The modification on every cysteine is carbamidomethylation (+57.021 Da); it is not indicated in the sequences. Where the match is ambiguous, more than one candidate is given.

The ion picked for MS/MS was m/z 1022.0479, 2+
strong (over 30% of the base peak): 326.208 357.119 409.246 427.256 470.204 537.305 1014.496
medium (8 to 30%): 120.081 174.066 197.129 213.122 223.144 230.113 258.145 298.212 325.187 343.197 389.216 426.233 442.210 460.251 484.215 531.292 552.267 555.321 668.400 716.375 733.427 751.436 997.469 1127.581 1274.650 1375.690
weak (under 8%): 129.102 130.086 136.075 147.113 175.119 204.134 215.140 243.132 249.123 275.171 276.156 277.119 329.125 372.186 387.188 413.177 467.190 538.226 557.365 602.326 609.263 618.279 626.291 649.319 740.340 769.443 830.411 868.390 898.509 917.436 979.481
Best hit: (fo)-IALTQLTFLPSNNAAANQK
Chance of being right: 90%
Other contenders: none found
Formula: C90H147N25O29
Calculated mass: 2042.0797 Da
Intensity explained: 73%
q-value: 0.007
From protein: 26S proteasome non-ATPase regulatory subunit 8 (LOC118267800, A0A2H1WAV7)
Organism: Spodoptera frugiperda
Precursor neutral mass: 2042.081 Da
Order not shown by the fragments: I1-A2
Fragment ions:
120.081,imm. F
129.102,y1-H2O
130.086,y1-NH3
147.113,y1
197.129,int(LT-H2O)
213.122,b2
215.140,int(LT)
230.113,int(TQ)
249.123,int(TF)
258.145,y2-NH3
275.171,y2
298.212,a3
325.187,int(LTQ-H2O)
326.208,b3
343.197,int(LTQ)
372.186,y3-NH3
389.216,y3
409.246,b4-H2O
413.177,int(PSNN)
427.256,b4
460.251,y4
484.215,int(PSNNA)
531.292,y5
537.305,b5-H2O
555.321,b5
602.326,y6
668.400,b6
716.375,y7
751.436,b7-H2O
769.443,b7
830.411,y8
898.509,b8-H2O
917.436,y9
997.469,y10-NH3
1014.496,y10
1127.581,y11
1274.650,y12
1375.690,y13

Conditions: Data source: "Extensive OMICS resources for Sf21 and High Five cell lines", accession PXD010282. The study covers Spodoptera frugiperda and Trichoplusia ni. Conditions of this sample: strain: Sf21; material: cells; extract: tryptic peptides, high pH reversed-phase prefractionated; method: MaxQuant Andromeda peak list, HCD FTMS. Digestion was done with trypsin. Note that fragments of known charge are reported as if singly charged.